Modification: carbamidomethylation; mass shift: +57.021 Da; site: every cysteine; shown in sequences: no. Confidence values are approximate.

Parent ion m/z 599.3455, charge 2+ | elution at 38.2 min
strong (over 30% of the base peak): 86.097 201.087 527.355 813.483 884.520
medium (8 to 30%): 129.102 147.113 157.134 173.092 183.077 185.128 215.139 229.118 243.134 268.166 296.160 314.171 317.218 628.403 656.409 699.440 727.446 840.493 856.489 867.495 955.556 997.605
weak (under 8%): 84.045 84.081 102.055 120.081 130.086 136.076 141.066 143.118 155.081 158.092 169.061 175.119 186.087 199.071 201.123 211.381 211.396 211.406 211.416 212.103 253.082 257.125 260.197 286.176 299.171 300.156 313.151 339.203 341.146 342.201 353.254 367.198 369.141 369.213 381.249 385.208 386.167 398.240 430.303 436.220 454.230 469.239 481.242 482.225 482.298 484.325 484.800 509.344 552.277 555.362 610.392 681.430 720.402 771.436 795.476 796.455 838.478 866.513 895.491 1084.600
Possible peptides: {"EAIANATPLGIK": "99%"}
Modifications: none | Molecular formula: C53H92N14O17 | Explained intensity: 73% | Bond coverage: 10 of 11 | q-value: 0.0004 | Protein: Adenylate kinase 2 (adk2, P72641) | Location: 37-48 | Observed mass: 1196.676 Da
Interpreted peaks:
E-H2O immonium 84.045
K-NH3 immonium 84.081
L/I immonium 86.097
a1 102.055
y1-H2O 129.102
y1-NH3 130.086
y1 147.113
internal AI-CO 157.134
internal AN-CO 158.092
a2 173.092
b2-H2O 183.077
internal AI 185.128
internal AN 186.087
b2 201.087
internal ANA 257.125
y2 260.197
internal PLG 268.166
a3 286.176
b3-H2O 296.160
internal IAN 299.171
b3 314.171
y3 317.218
b4-H2O 367.198
internal TPLG 369.213
internal PLGI 381.249
b4 385.208
y8-H2O++ 398.240
y4 430.303
b5-H2O 481.242
b5-NH3 482.225
y5 527.355
b6-H2O 552.277
y6-H2O 610.392
y6 628.403
y7-H2O 681.430
y7 699.440
y8-H2O 795.476
y8-NH3 796.455
y8 813.483
y9-H2O 866.513
y9-NH3 867.495
y9 884.520
y10 997.605

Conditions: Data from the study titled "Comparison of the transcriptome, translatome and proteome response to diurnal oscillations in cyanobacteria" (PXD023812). The sample was obtained from Synechocystis sp. PCC 6803 substr. GT-I. The study asks why oscillating transcription under day-night cycles does not translate into oscillating protein levels in cyanobacteria. Synechocystis sp. PCC 6803 was grown in a turbidostat photobioreactor under an artificial sinusoidal day-night light regime and sampled at five diurnal time points in duplicate. The runs are the shotgun proteomics layer of a transcriptome, translatome and proteome comparison. Recorded for this sample: strain: PCC 6803 substrain GT-I; material: cells; medium: BG-11; setting: turbidostat photobioreactor, artificial day-night light regime, 7% CO2. enzyme=trypsin. Spectra from Q Exactive HF, fragmentation method HCD.